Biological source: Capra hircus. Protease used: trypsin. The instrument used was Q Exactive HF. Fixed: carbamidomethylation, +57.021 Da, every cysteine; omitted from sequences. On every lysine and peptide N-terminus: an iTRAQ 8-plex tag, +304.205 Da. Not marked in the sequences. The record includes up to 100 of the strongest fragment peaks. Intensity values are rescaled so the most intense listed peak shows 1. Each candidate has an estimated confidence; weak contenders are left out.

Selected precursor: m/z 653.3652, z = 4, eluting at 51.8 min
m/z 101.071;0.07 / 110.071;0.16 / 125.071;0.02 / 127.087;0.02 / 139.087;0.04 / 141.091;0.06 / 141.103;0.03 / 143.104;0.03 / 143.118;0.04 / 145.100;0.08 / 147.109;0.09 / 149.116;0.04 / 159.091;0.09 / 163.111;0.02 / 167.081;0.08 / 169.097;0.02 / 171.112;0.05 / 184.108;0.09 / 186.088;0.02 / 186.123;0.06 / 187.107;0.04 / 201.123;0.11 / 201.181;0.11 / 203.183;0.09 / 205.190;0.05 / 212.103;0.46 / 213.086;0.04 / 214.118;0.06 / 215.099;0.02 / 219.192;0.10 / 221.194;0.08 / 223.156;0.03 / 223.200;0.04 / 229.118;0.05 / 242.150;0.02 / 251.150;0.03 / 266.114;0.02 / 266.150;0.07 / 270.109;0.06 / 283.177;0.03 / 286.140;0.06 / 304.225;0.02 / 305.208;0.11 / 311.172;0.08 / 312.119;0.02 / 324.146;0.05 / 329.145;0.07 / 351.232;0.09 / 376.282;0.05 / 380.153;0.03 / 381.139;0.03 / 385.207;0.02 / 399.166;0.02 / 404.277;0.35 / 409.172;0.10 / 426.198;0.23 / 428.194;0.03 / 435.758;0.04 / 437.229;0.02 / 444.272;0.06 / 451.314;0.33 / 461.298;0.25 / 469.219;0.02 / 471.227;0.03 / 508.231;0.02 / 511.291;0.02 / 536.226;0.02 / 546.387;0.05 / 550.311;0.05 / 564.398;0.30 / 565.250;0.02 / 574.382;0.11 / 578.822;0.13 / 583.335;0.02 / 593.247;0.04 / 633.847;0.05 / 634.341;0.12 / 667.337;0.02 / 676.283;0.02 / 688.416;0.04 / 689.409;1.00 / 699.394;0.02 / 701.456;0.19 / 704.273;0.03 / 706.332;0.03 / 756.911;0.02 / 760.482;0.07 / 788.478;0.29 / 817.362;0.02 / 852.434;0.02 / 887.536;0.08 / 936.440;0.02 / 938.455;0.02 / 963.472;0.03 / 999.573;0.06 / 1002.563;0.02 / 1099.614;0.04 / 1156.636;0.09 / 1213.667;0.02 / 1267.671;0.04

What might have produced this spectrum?
VGIDVPNVDIQGPDWHLK (99%)

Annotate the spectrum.
451.314 (y1); 564.398 (y2); 701.456 (y3); 351.232 (y3 2+); 887.536 (y4); 444.272 (y4 2+); 1002.563 (y5); 1099.614 (y6); 550.311 (y6 2+); 1156.636 (y7); 578.822 (y7 2+); 699.394 (y9 2+); 756.911 (y10 2+); 404.277 (b1); 461.298 (b2); 574.382 (b3); 689.409 (b4); 788.478 (b5); 999.573 (b7); 1213.667 (b9); 435.758 (y4-NH3 2+); 1267.671 (y8-NH3); 633.847 (y8-H2O 2+); 634.341 (y8-NH3 2+); 376.282 (a1); 546.387 (a3); 760.482 (a5); 143.118 (int(GI-CO)); 171.112 (int(GI)); 184.108 (int(PN-CO)); 186.123 (int(NV-CO)); 187.107 (int(DV-CO)); 201.123 (int(ID-CO)); 212.103 (int(PN)); 213.086 (int(PD)); 214.118 (int(NV)); 215.099 (int(DV)); 223.156 (int(HL-CO)); 229.118 (int(ID)); 242.150 (int(IQ)); 251.150 (int(HL)); 270.109 (int(GPD)); 286.140 (int(GID)); 311.172 (int(VPN)); 324.146 (int(WH)); 329.145 (int(NVD)); 385.207 (int(GIDV)); 399.166 (int(PDW)); 426.198 (int(DVPN)); 437.229 (int(WHL)); 536.226 (int(PDWH)); 667.337 (int(PNVDIQ)); 101.071 (Imm-Q); 110.071 (Imm-H); 159.091 (Imm-W); 305.208 (whole tag)